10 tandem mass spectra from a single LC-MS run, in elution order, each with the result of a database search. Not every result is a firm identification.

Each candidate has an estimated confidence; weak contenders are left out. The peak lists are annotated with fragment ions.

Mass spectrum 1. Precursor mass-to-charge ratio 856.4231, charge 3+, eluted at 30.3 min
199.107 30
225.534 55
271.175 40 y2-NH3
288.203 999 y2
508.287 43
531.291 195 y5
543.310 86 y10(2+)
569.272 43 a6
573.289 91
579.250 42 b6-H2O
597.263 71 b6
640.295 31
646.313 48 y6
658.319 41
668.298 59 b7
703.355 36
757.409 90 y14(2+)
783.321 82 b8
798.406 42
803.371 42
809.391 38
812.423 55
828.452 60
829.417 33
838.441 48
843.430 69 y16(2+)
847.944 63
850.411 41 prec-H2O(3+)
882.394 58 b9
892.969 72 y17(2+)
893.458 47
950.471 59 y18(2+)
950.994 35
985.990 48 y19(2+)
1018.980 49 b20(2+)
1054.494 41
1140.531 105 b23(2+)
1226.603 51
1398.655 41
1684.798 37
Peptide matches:
1. AATESHADVGDKANDAIRVN[Deamidated]GADLR | 90%

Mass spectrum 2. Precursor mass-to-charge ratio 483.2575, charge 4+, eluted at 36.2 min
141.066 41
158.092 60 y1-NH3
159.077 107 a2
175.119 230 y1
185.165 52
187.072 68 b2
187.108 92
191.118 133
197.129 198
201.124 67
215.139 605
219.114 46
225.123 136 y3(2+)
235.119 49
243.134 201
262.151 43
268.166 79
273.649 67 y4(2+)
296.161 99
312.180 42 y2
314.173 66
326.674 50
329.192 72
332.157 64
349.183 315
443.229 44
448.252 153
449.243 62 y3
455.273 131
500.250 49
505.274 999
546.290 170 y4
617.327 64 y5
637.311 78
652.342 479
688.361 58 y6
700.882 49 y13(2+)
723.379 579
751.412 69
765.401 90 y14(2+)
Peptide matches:
1. DAIVEGLRDGTLAAPHHR via the M+2 peak | 90%

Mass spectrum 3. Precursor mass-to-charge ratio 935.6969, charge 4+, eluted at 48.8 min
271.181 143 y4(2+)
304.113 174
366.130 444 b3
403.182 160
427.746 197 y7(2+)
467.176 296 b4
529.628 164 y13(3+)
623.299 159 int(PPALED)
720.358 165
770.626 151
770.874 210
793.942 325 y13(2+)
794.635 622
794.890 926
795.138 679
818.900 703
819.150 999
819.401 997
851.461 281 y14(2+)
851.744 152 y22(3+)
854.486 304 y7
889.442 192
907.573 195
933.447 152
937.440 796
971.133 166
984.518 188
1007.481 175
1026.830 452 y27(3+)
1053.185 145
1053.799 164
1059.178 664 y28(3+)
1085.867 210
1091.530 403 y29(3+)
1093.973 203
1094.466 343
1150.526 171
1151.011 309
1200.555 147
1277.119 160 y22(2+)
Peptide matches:
1. SYDTPPPALEDGTEFSQSDDARYQTIPSELRPR via the M+1 peak | 90%

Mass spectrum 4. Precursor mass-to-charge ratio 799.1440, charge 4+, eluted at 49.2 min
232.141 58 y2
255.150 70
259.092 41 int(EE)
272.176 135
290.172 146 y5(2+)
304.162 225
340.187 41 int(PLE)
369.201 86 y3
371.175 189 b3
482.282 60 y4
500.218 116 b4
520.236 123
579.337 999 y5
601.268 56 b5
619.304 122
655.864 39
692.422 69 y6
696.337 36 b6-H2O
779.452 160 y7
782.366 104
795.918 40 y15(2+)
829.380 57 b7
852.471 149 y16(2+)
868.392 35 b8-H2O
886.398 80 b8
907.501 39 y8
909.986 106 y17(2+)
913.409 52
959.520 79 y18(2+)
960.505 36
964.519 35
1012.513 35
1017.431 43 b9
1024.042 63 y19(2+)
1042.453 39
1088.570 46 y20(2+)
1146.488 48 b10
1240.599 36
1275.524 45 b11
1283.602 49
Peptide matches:
1. C[Carbamidomethyl]PLETLDGMEEVDIRPGTQSGQSIPLHGR via the M+1 peak | 98%

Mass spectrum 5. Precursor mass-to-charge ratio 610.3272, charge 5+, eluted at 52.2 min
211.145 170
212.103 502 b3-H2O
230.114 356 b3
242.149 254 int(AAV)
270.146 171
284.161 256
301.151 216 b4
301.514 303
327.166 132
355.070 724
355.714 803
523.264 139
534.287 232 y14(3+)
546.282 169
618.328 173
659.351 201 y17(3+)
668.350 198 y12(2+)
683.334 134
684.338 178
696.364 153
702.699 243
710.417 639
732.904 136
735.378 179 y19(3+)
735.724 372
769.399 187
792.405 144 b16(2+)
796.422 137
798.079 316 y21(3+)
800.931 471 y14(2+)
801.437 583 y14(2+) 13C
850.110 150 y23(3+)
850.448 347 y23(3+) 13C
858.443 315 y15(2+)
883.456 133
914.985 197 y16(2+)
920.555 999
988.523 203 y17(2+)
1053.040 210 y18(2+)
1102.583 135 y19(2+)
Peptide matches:
1. ASAAVVGVSTVEFLDHKDGVVEYGTALRR via the M+1 peak | 90%

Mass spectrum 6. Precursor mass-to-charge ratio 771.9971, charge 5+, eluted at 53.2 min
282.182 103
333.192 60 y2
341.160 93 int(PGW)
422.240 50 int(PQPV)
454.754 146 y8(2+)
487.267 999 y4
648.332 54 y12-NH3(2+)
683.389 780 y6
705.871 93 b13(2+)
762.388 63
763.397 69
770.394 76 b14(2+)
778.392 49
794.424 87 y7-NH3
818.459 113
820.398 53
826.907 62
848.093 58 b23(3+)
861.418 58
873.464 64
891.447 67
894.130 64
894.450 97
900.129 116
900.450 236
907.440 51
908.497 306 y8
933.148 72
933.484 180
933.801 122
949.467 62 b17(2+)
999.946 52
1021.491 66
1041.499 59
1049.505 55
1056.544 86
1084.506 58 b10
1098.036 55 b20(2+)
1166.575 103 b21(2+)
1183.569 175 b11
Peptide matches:
1. VPNERDNASTVKVEINMPAEHPLSSVMPQPVPGWK via the M+2 peak | 90%

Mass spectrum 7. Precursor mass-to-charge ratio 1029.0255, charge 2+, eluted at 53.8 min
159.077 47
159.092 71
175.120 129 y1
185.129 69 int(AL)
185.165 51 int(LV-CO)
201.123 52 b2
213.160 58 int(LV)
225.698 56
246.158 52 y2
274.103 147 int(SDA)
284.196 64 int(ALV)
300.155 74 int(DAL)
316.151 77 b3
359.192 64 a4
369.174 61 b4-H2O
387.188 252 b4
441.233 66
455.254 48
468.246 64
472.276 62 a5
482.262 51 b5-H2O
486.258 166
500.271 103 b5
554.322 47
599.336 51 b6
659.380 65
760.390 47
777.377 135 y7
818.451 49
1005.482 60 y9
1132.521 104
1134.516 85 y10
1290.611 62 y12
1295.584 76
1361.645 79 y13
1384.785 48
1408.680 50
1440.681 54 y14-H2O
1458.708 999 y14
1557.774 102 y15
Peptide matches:
1. LSDALVPAGVELDVSQ[Deamidated]SEAR | 90%

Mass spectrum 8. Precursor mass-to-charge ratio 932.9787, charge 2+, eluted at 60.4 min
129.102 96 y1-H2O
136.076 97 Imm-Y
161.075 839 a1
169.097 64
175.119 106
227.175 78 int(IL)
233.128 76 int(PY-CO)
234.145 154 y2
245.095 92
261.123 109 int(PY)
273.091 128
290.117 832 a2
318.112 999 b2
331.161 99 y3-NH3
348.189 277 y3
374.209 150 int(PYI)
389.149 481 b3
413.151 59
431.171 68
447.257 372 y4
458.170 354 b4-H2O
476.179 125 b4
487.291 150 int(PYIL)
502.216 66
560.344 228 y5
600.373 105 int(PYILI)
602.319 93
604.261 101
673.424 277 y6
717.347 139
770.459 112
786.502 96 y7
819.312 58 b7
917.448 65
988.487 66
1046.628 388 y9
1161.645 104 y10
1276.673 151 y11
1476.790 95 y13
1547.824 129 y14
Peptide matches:
1. [Carbamidomethyl]-MEASLDDPYILIVNSK | 65%

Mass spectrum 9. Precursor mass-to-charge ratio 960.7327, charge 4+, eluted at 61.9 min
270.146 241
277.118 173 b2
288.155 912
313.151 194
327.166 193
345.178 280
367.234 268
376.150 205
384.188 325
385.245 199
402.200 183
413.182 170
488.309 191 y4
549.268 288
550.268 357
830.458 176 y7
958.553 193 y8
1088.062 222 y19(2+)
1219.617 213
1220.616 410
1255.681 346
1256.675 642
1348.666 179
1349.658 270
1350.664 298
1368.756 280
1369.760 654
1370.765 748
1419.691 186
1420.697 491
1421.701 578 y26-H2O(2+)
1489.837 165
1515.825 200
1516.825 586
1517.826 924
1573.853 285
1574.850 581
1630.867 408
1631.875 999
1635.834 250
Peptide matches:
1. EFATAESGGKGEILEGSPDYVTNDDAIIKNLDLDLK via the M+2 peak | 60%

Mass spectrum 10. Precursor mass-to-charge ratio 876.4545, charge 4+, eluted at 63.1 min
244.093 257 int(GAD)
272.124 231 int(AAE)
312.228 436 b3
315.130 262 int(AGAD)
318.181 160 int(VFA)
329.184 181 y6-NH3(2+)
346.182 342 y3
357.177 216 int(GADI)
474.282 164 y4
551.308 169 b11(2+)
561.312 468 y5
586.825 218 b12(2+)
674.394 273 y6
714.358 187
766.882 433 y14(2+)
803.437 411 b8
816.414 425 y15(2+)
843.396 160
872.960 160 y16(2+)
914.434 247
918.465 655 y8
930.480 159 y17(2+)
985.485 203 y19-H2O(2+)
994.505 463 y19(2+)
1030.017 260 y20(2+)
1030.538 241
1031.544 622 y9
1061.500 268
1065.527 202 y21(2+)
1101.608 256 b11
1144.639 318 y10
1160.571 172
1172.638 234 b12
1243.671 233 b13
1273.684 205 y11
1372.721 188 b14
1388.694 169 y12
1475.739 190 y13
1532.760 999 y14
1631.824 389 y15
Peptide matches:
1. VLVFATGDRAAAAEAAGADIVGSDELIDEISKGNR via the M+1 peak | 99%

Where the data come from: Sample: Streptomyces peucetius subsp. caesius. Proteins were digested with trypsin. The instrument was Q Exactive HF, and the fragmentation method was HCD.